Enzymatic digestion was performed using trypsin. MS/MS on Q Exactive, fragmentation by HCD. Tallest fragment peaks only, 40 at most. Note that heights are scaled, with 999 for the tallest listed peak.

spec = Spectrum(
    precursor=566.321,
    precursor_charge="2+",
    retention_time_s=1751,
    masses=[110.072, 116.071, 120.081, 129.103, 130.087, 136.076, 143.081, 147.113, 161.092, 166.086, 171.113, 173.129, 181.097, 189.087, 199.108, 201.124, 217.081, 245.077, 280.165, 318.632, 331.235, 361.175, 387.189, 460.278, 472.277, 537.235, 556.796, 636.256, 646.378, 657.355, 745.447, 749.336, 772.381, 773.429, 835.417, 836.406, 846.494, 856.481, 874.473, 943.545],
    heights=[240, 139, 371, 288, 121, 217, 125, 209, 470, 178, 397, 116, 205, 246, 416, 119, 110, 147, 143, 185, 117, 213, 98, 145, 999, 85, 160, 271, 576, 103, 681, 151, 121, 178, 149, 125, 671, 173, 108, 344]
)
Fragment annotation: y1 = 147.113, y3 = 331.235, y4 = 460.278, y6 = 646.378, y7 = 745.447, y8 = 846.494, y9 = 943.545, y9^2 = 472.277, b2 = 189.087, b4 = 387.189, y1-H2O = 129.103, y1-NH3 = 130.087, a2 = 161.092, internal-PT-CO = 171.113, internal-TV-CO = 173.129, internal-PT-H2O = 181.097, internal-PT = 199.108, internal-TV = 201.124
Likeliest peptide: TSPTVSVEALK
Match confidence: 99%
Elemental formula: C49H86N12O18
Theoretical neutral mass: 1130.6183 Da
Intensity explained: 63%
Neutral mass: 1130.627 Da
Residues whose order the peaks leave open: T1-S2, S6-V7, A9-L10